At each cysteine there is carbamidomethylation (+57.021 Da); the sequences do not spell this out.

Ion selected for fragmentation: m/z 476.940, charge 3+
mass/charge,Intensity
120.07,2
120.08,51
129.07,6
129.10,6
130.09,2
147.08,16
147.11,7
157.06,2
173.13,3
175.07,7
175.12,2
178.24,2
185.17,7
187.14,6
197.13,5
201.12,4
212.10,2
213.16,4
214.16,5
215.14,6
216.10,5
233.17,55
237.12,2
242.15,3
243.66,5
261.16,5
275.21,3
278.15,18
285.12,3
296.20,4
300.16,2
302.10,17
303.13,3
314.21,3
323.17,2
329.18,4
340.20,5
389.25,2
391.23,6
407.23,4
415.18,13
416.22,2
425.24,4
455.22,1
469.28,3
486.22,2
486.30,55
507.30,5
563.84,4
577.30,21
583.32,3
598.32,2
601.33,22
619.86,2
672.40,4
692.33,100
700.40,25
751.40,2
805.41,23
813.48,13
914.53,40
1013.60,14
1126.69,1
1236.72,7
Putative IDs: {"SSQLVTLVDPNKK": "99%"}
Formula: C62H109N17O21
Calculated monoisotopic mass: 1427.7984 Da
Intensity explained: 41%
From protein: NADH-cytochrome b5 reductase (LOC113508463, A0A7E5X2B7)
Protein positions: 50-62
Measured neutral mass: 1427.798 Da
Ions assigned:
- 129.10: y1-H2O+
- 130.09: y1-NH3+
- 147.08: a2+
- 147.11: y1+
- 157.06: b2-H2O+
- 175.07: b2+
- 243.66: y4++
- 275.21: y2+
- 285.12: b3-H2O+
- 296.20: internal LVT-H2O
- 303.13: b3+
- 314.21: internal LVT
- 329.18: internal SQL
- 340.20: internal PNK
- 389.25: y3+
- 416.22: b4+
- 425.24: internal LVDP
- 455.22: internal DPNK
- 469.28: y4-NH3+
- 486.30: y4+
- 507.30: y9++
- 563.84: y10++
- 583.32: y5-H2O+
- 598.32: b6-H2O+
- 601.33: y5+
- 700.40: y6+
- 813.48: y7+
- 914.53: y8+
- 1013.60: y9+
- 1126.69: y10+
- 1236.72: y11-H2O+

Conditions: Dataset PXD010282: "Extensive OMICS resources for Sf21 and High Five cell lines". Species listed for the study: Spodoptera frugiperda and Trichoplusia ni. Sample details: strain: High Five; material: cells; extract: tryptic peptides, high pH reversed-phase prefractionated; method: MaxQuant Andromeda peak list, HCD FTMS. Digestion of the proteins employed trypsin. Where isotope peaks gave a fragment's charge, it was converted to its singly charged m/z.